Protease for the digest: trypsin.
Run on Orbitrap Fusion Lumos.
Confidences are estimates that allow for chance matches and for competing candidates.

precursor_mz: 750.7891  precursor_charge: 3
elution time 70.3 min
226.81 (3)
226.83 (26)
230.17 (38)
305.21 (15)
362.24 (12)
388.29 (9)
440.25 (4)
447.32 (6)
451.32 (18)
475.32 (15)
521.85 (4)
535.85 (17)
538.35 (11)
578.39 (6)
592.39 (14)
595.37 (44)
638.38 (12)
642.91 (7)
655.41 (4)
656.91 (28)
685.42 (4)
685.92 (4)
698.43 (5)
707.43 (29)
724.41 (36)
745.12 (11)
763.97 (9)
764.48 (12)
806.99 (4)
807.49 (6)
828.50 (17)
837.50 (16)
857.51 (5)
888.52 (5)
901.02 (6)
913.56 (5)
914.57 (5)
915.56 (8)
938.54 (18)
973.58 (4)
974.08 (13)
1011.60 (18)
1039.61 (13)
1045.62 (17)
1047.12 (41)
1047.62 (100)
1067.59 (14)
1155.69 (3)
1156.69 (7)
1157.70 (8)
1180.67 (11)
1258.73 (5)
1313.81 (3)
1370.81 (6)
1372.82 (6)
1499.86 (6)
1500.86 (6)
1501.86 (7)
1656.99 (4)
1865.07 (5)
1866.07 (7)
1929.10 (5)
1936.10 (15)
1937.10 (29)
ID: [TMTpro]-GIYK[TMTpro]LETIEGSK[TMTpro]
Confidence: firm, 99%
PTMs: a TMTpro tag on the N-terminus, a TMTpro tag on K4 and a TMTpro tag on K12
Elemental formula: C84[13C]21H175N17[15N]6O29
Error: +0.1 ppm
Intensity explained: 45%
Bonds covered: 11 of 11
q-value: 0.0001
Fragment annotation:
226.81 (3) <unassigned>
226.83 (26) <unassigned>
230.17 (38) <unassigned>
305.21 (15) <intact tag>
362.24 (12) <b1>
388.29 (9) <unassigned>
440.25 (4) <unassigned>
447.32 (6) <a2>
451.32 (18) <y1>
475.32 (15) <b2>
521.85 (4) <unassigned>
535.85 (17) <b4++>
538.35 (11) <y2>
578.39 (6) <unassigned>
592.39 (14) <b5++>
595.37 (44) <y3>
638.38 (12) <b3>
642.91 (7) <unassigned>
655.41 (4) <unassigned>
656.91 (28) <b6++>
685.42 (4) <unassigned>
685.92 (4) <unassigned>
698.43 (5) <b7-H2O++>
707.43 (29) <b7++>
724.41 (36) <y4>
745.12 (11) <precursor-NH3+++>
763.97 (9) <b8++>
764.48 (12) <b8++ 13C>
806.99 (4) <y9++>
807.49 (6) <y9++ 13C>
828.50 (17) <b9++>
837.50 (16) <y5>
857.51 (5) <unassigned>
888.52 (5) <y10++>
901.02 (6) <unassigned>
913.56 (5) <unassigned>
914.57 (5) <unassigned>
915.56 (8) <unassigned>
938.54 (18) <y6>
973.58 (4) <unassigned>
974.08 (13) <unassigned>
1011.60 (18) <unassigned>
1039.61 (13) <unassigned>
1045.62 (17) <unassigned>
1047.12 (41) <unassigned>
1047.62 (100) <unassigned>
1067.59 (14) <y7>
1155.69 (3) <unassigned>
1156.69 (7) <unassigned>
1157.70 (8) <unassigned>
1180.67 (11) <y8>
1258.73 (5) <unassigned>
1313.81 (3) <unassigned>
1370.81 (6) <unassigned>
1372.82 (6) <unassigned>
1499.86 (6) <unassigned>
1500.86 (6) <unassigned>
1501.86 (7) <unassigned>
1656.99 (4) <unassigned>
1865.07 (5) <unassigned>
1866.07 (7) <unassigned>
1929.10 (5) <unassigned>
1936.10 (15) <unassigned>
1937.10 (29) <unassigned>